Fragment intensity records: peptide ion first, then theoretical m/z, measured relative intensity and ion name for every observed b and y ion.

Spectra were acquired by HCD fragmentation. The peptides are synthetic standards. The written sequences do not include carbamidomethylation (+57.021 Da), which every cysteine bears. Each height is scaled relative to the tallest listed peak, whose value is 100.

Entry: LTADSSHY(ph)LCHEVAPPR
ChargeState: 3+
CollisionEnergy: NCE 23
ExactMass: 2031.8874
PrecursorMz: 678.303
m_z: [215.139,369.224,403.219,440.262,539.330,668.373,683.268,729.821,747.790,773.337,797.324,816.853,832.842,874.367,909.885,960.409,1228.470]
intensity: [11,24,13,30,38,30,32,26,77,9,43,43,30,25,100,9,11]
label: ["b2","y3","y7^2","y4","y5","y6","b11^2","y11^2","b12^2","y12^2","b13^2","y13^2","b14^2","y14^2","y15^2","y16^2","b10"]

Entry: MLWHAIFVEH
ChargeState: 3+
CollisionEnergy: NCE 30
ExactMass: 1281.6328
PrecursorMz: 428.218
m_z: [156.077,245.132,266.132,284.639,285.119,320.157,384.188,426.722,519.761,531.256,576.303,639.307,644.340,715.377,752.391,852.436,899.460]
intensity: [100,6,1,4,34,2,18,72,18,32,11,9,19,33,1,16,2]
label: ["y1","b2","y4^2","b4^2","y2","b5^2","y3","y7^2","y8^2","y4","y9^2","b5","y5","y6","b6","y7","b7"]

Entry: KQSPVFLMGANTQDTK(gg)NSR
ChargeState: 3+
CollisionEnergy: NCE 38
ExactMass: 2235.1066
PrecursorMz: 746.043
m_z: [175.119,257.161,262.151,344.193,376.194,540.314,618.332,687.382,719.379,800.466,834.406,931.507,962.465,988.528,1059.566,1063.513,1177.556,1248.593,1305.614,1436.655]
intensity: [29,18,27,59,35,38,36,58,98,57,100,12,54,9,12,48,35,12,35,21]
label: ["y1","b2","y2","b3","y3","b5","y4","b6","y5","b7","y6","b8","y7","b9","b10","y8","y9","y10","y11","y12"]

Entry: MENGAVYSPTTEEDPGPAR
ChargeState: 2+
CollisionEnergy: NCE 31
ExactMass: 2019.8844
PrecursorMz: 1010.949
m_z: [175.119,261.090,343.209,375.133,400.230,432.155,497.283,503.192,602.260,612.310,741.353,870.395,971.443,1072.491,1151.504,1169.543,1256.575,1419.639,1518.707,1589.744,1646.766]
intensity: [3,6,2,4,2,3,100,8,4,3,3,2,2,3,1,42,31,43,12,2,1]
label: ["y1","b2","y3","b3","y4","b4","y5","b5","b6","y6","y7","y8","y9","y10","b11","y11","y12","y13","y14","y15","y16"]

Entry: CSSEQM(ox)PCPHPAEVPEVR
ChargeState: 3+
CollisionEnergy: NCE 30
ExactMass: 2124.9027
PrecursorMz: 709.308
m_z: [175.119,248.070,274.187,335.102,448.745,464.145,500.283,517.275,565.801,592.203,599.351,645.817,694.343,728.394,739.239,767.861,799.431,831.890,896.484,939.927,983.443,1033.542,1130.595,1387.679]
intensity: [7,30,28,12,7,8,16,5,20,5,9,7,100,5,5,33,5,12,62,37,7,3,18,7]
label: ["y1","b2","y2","b3","y8^2","b4","y4","y9^2","y10^2","b5","y5","y11^2","y12^2","y6","b6","y13^2","y7","y14^2","y8","y16^2","y17^2","y9","y10","y12"]

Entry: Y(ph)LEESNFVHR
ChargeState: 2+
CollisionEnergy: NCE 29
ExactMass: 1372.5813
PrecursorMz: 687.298
m_z: [175.119,312.178,357.121,411.246,486.164,509.241,558.315,565.783,615.206,672.358,759.390,888.432,963.350,1017.475,1199.477]
intensity: [47,62,66,35,14,50,22,26,6,36,100,94,7,92,14]
label: ["y1","y2","b2","y3","b3","y8^2","y4","y9^2","b4","y5","y6","y7","b7","y8","b9"]

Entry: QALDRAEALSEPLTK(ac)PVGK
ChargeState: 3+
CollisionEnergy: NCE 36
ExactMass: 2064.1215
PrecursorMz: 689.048
m_z: [147.113,200.103,204.134,303.203,313.187,400.255,428.214,441.276,549.314,570.361,671.409,784.395,784.493,855.432,881.545,968.516,1055.548,1097.620,1184.591]
intensity: [16,3,33,8,4,100,6,24,2,19,40,10,10,25,49,8,7,4,19]
label: ["y1","b2","y2","y3","b3","y4","b4","y8^2","y10^2","y5","y6","b7","y7","b8","y8","b9","b10","y10","b11"]

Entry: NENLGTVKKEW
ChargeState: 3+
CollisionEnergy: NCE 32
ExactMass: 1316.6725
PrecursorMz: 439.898
m_z: [205.097,244.093,295.668,334.140,345.203,358.136,395.727,424.237,462.235,480.779,537.801,557.299,590.330,602.322,689.398,790.446,847.467,960.551]
intensity: [19,14,4,2,11,2,21,100,19,36,14,1,26,6,10,4,20,2]
label: ["y1","b2","y4^2","y2","y5^2","b3","y6^2","y7^2","y3","y8^2","y9^2","b10^2","y4","y10^2","y5","y6","y7","y8"]

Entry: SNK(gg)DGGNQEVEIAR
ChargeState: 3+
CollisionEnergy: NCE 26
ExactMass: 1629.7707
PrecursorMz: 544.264
m_z: [175.119,202.082,246.156,294.179,359.240,394.170,422.730,444.220,458.199,488.283,522.721,559.247,572.255,587.351,673.290,715.355,716.394,772.377,787.333,844.452,915.391,1044.434]
intensity: [7,16,15,7,23,11,7,15,16,93,20,8,3,100,7,25,55,4,11,8,7,12]
label: ["y1","b2","y2","y5^2","y3","b7^2","y7^2","b3","b8^2","y4","b9^2","b4","b10^2","y5","b6","y12^2","y6","y13^2","b7","y7","b8","b9"]

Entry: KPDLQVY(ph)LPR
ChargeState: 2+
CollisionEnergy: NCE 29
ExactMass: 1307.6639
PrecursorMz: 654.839
m_z: [175.119,226.155,272.172,341.182,385.256,454.266,484.752,582.325,590.792,628.285,681.393,727.354,855.412,924.423,968.497,1037.507,1083.523,1180.576]
intensity: [14,58,18,25,8,19,3,13,100,40,11,45,17,5,62,15,86,79]
label: ["y1","b2","y2","b3","y3","b4","y7^2","b5","y9^2","y4","b6","y5","y6","b7","y7","b8","y8","y9"]